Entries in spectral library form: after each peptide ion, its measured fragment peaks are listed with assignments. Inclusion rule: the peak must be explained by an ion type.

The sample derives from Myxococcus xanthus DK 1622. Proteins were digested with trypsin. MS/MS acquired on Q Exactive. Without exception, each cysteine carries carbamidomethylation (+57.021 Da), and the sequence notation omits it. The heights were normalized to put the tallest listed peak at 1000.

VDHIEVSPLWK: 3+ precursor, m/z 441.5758
102.055 <201> <Imm-E>, 110.072 <469> <Imm-H>,
129.103 <483> <y1-H2O>, 130.086 <244> <y1-NH3>,
147.113 <405> <y1>, 157.097 <105> <int(SP-CO)>,
159.092 <767> <Imm-W>, 183.149 <315> <int(PL-CO)>,
185.093 <98> <int(SP)>, 187.108 <144> <a2>,
211.144 <465> <int(PL)>, 215.103 <93> <b2>,
223.156 <87> <int(HI-CO)>, 225.100 <102> <int(DH-CO)>,
251.151 <114> <int(HI)>, 253.093 <429> <int(DH)>,
272.168 <648> <y4^2>, 297.648 <81> <b5^2>,
300.170 <125> <int(LW)>, 315.182 <102> <y2-H2O>,
316.164 <192> <y2-NH3>, 333.192 <1000> <y2>,
334.150 <112> <b3-H2O>, 352.162 <691> <b3>,
366.177 <168> <int(DHI)>, 380.193 <93> <int(HIE)>,
397.224 <134> <int(PLW)>, 437.252 <88> <a4>,
446.276 <338> <y3>, 465.244 <270> <b4>,
495.219 <198> <int(DHIE)>, 543.329 <982> <y4>,
566.291 <143> <a5>, 594.289 <908> <b5>,
630.362 <192> <y5>, 693.357 <287> <b6>,
858.471 <88> <y7>, 971.556 <81> <y8>
Reliability: near certain, 99%

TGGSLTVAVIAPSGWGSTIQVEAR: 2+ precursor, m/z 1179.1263
175.119 <22> <y1>, 201.123 <16> <int(SL)>,
246.157 <72> <y2>, 272.160 <24> <int(TVA)>,
285.120 <41> <b4-H2O>, 303.130 <22> <b4>,
375.198 <19> <y3>, 385.246 <17> <int(LTVA)>,
398.202 <62> <b5-H2O>, 416.213 <44> <b5>,
474.269 <17> <y4>, 499.251 <93> <b6-H2O>,
517.259 <23> <b6>, 598.320 <109> <b7-H2O>,
616.330 <45> <b7>, 669.355 <184> <b8-H2O>,
687.364 <102> <b8>, 768.423 <129> <b9-H2O>,
786.440 <82> <b9>, 881.505 <48> <b10-H2O>,
899.516 <16> <b10>, 952.544 <19> <b11-H2O>,
960.505 <71> <y9>, 970.552 <19> <b11>,
1203.612 <23> <y11>, 1290.652 <22> <y12>,
1369.688 <17> <y13-H2O>, 1370.661 <35> <y13-NH3>,
1387.695 <1000> <y13>, 1458.732 <625> <y14>,
1571.815 <436> <y15>, 1670.894 <199> <y16>,
1741.923 <267> <y17>, 1841.021 <76> <y18>,
1942.021 <23> <y19>
Reliability: near certain, 99%

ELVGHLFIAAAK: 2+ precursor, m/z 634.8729
102.056 <121> <a1>, 110.072 <376> <Imm-H>,
120.081 <303> <Imm-F>, 129.102 <671> <y1-H2O>,
130.086 <447> <y1-NH3>, 147.113 <713> <y1>,
167.093 <109> <int(GH-CO)>, 195.088 <186> <int(GH)>,
200.139 <97> <y2-H2O>, 215.139 <1000> <a2>,
218.150 <448> <y2>, 225.123 <145> <b2-H2O>,
243.134 <695> <b2>, 251.150 <73> <int(HL)>,
289.187 <258> <y3>, 294.156 <108> <int(VGH)>,
308.172 <115> <int(GHL)>, 360.224 <233> <y4>,
435.763 <303> <y8^2>, 455.239 <77> <int(GHLF)>,
464.274 <309> <y9^2>, 473.308 <126> <y5>,
508.289 <100> <a5>, 513.809 <335> <y10^2>,
518.274 <146> <b5-H2O>, 536.284 <133> <b5>,
570.354 <81> <y11^2>, 620.378 <356> <y6>,
625.868 <272> <precursor-H2O^2>, 631.357 <83> <b6-H2O>,
649.367 <136> <b6>, 733.460 <404> <y7>,
778.422 <129> <b7-H2O>, 796.437 <167> <b7>,
870.519 <164> <y8>, 891.507 <96> <b8-H2O>,
909.522 <103> <b8>, 927.541 <377> <y9>,
980.556 <114> <b9>, 1026.612 <177> <y10>,
1051.590 <84> <b10>
Reliability: near certain, 99%

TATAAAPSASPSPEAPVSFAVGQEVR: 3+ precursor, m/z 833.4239
173.092 <155> <b2>, 175.119 <217> <y1>,
197.129 <174> <int(PV)>, 199.107 <80> <int(PE-CO)>,
226.119 <98> <int(ATA-H2O)>, 227.103 <225> <int(PE)>,
244.130 <118> <int(ATA)>, 256.129 <163> <b3-H2O>,
266.150 <127> <y4^2>, 274.141 <86> <b3>,
274.187 <161> <y2>, 284.161 <141> <int(PVS)>,
298.139 <300> <int(PEA)>, 315.166 <143> <int(ATAA)>,
327.167 <171> <b4-H2O>, 343.161 <130> <int(PSAS)>,
398.204 <331> <b5-H2O>, 403.233 <92> <y3>,
411.187 <78> <int(PSPE)>, 416.213 <156> <b5>,
469.241 <485> <b6-H2O>, 482.223 <83> <int(PSPEA)>,
487.252 <262> <b6>, 502.264 <78> <int(PVSFA)>,
527.247 <142> <int(PSASPS)>, 531.289 <101> <y4>,
588.311 <631> <y5>, 594.823 <117> <y11^2>,
687.379 <482> <y6>, 724.361 <79> <b9-H2O>,
743.387 <143> <y14^2>, 758.417 <432> <y7>,
811.392 <95> <b10-H2O>, 829.408 <83> <b10>,
905.484 <326> <y8>, 992.516 <713> <y9>,
1006.513 <151> <y20^2>, 1013.488 <76> <b12>,
1091.583 <152> <y10>, 1188.638 <1000> <y11>,
1259.675 <151> <y12>, 1310.634 <125> <b15>,
1485.776 <178> <y14>, 1669.859 <146> <y16>
Reliability: near certain, 99%

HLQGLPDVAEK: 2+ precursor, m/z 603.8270
84.045 <78> <Imm-E-H2O>, 84.081 <268> <Imm-K-NH3>,
86.097 <437> <Imm-L/I>, 102.056 <131> <Imm-E>,
110.072 <1000> <Imm-H>, 129.102 <335> <y1-H2O>,
130.086 <238> <y1-NH3>, 143.118 <98> <int(GL-CO)>,
147.113 <409> <y1>, 171.112 <72> <int(GL)>,
173.092 <50> <int(AE-CO)>, 201.088 <38> <int(AE)>,
213.087 <171> <int(PD)>, 223.155 <758> <a2>,
251.150 <849> <b2>, 258.145 <204> <y2-H2O>,
276.155 <131> <y2>, 299.172 <94> <int(LQG)>,
312.155 <109> <int(PDV)>, 347.193 <189> <y3>,
361.199 <284> <b3-H2O>, 379.209 <73> <b3>,
383.191 <74> <int(GLPD)>, 436.229 <68> <b4>,
446.261 <228> <y4>, 512.237 <74> <int(PDVAE)>,
521.320 <115> <a5>, 549.315 <261> <b5>,
640.329 <99> <y6-H2O>, 658.341 <342> <y6>,
761.393 <222> <b7>, 828.442 <193> <y8>,
860.462 <88> <b8>, 931.497 <103> <b9>,
938.488 <61> <y9-H2O>, 939.479 <249> <y9-NH3>,
956.510 <135> <y9>, 1060.545 <46> <b10>,
1069.592 <130> <y10>
Reliability: near certain, 99%